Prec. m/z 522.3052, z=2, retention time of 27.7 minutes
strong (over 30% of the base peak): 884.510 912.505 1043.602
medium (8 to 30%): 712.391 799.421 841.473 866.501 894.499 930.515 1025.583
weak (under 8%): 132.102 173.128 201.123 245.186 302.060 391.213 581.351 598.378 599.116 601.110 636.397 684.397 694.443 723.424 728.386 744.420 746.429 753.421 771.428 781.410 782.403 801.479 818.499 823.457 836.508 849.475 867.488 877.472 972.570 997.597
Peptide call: APRKQMSLL
Confidence: 99%
PTMs: none; Precursor error: +0.1 ppm; Intensity explained: 70%; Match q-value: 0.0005; Protein's organism: Homo sapiens; Residues whose order the peaks leave open: P2-Q5
Interpreted peaks: 1043.602 is prec; 884.510 is a8; 912.505 is b8; 799.421 is b7; 712.391 is b6; 894.499 is b8-H2O; 581.351 is b5; 245.186 is y2; 972.570 is y8; 782.403 is b7-NH3; 781.410 is b7-H2O; 728.386 is internal PRKQMS; 684.397 is a6; 771.428 is a7; 391.213 is b7-H2O++; 132.102 is y1

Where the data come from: Material from Homo sapiens was analysed. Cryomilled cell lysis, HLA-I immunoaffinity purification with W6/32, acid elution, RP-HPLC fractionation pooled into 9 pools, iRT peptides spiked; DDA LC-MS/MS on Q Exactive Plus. Conditions of this sample: strain: C1R.B*07:02; material: B-lymphoblastoid cells; genotype: transfected with HLA-B*07:02; treatment: uninfected; extract: HLA class I peptides immunopurified with W6/32 antibody; fraction: pool 7. The peptides were analyzed without enzymatic digestion.